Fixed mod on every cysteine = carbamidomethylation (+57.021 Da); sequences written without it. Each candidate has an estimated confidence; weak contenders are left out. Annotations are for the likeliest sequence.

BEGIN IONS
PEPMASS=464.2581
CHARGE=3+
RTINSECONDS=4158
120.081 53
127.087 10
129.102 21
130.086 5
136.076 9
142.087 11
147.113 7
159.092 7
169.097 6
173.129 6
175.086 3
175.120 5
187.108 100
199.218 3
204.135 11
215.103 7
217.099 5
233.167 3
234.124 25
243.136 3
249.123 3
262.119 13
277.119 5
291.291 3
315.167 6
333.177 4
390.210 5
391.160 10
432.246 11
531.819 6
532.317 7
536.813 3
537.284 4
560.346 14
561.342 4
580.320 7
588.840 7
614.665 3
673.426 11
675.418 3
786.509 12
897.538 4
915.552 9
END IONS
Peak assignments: 147.113 y1+; 204.135 y2+; 333.177 y3+; 432.246 y4+; 560.346 y5+; 673.426 y6+; 786.509 y7+; 915.552 y8+; 531.819 y9++; 588.840 y10++; 215.103 b2+; 129.102 y1-H2O+; 130.086 y1-NH3+; 315.167 y3-H2O+; 897.538 y8-H2O+; 580.320 y10-NH3++; 187.108 a2+; 234.124 int(NF-CO); 243.136 int(EL); 249.123 int(FE-CO); 262.119 int(NF); 277.119 int(FE); 391.160 int(NFE); 120.081 imm(F); 532.317 y9++ isotope
Call: DVNFELIKVEGK - near certain
Mods: none
Molecular formula: C63H103N15O20
Calculated monoisotopic mass: 1389.7504 Da
Mass error: +1.5 ppm
Explained intensity: 79%
Stretches of unproven order: D1-V2

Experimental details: Proteins were digested with trypsin. The spectra were recorded on Q Exactive HF.